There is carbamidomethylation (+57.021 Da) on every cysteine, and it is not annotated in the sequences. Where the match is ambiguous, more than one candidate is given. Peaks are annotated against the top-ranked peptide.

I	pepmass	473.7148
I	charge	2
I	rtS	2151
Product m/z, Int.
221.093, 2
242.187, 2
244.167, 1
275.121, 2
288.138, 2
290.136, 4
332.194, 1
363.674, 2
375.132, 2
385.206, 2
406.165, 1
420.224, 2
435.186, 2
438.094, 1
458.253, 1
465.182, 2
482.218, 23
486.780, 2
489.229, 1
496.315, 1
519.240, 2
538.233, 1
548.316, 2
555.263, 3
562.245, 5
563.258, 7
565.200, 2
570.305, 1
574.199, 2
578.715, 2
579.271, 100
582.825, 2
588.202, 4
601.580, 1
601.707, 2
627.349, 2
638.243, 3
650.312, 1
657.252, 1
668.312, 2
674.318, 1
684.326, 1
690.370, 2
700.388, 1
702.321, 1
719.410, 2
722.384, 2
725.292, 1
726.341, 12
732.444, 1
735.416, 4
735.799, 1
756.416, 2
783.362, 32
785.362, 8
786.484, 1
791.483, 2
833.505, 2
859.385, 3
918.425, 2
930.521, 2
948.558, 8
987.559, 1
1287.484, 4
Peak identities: 482.218 is y3+ | 579.271 is y4+ | 290.136 is y4++ | 726.341 is y5+ | 363.674 is y5++ | 783.362 is y6+ | 221.093 is b2+ | 562.245 is y4-NH3+
First choice: YGFPFCR 99%
Mods: only the fixed ones
Molecular formula: C45H59N11O10S
From protein: Glycosyltransferase 2-like domain-containing protein (SAMN05444388_11066, A0A1M5SNB3)
Taxon: Flavobacterium johnsoniae
Measured neutral mass: 945.415 Da

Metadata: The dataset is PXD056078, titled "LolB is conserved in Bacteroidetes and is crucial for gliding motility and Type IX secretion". Organism of origin: Flavobacterium johnsoniae. Protein digestion was performed with trypsin. MS/MS acquired on timsTOF Pro.